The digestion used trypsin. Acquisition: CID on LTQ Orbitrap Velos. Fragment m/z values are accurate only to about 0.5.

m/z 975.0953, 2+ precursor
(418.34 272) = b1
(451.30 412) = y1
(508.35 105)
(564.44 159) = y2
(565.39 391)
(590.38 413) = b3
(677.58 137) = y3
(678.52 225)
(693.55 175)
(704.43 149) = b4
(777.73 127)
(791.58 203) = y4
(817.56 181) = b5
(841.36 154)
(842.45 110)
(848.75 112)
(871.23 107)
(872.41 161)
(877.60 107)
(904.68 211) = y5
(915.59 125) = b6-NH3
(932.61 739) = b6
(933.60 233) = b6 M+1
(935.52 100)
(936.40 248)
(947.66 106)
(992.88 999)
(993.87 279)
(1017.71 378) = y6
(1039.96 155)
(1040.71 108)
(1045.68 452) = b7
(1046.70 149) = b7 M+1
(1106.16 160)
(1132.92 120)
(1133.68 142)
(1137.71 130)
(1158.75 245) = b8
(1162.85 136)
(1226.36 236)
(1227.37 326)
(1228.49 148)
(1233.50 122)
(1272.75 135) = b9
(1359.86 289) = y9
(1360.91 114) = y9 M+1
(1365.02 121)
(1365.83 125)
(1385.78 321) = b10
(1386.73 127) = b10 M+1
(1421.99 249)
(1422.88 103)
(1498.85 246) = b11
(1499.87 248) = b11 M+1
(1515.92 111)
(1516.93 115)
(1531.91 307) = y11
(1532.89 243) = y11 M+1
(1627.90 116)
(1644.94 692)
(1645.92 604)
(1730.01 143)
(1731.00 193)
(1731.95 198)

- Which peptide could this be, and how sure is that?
  * [iTRAQ8plex]-IGDNLDILNLLK[iTRAQ8plex]: 0.99

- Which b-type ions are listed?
  b1, b3, b4, b5, b6, b7, b8, b9, b10 and b11.

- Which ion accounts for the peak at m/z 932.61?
  The m/z 932.61 peak is b6, meaning the first 6 residues (IGDNLD), charge 1+.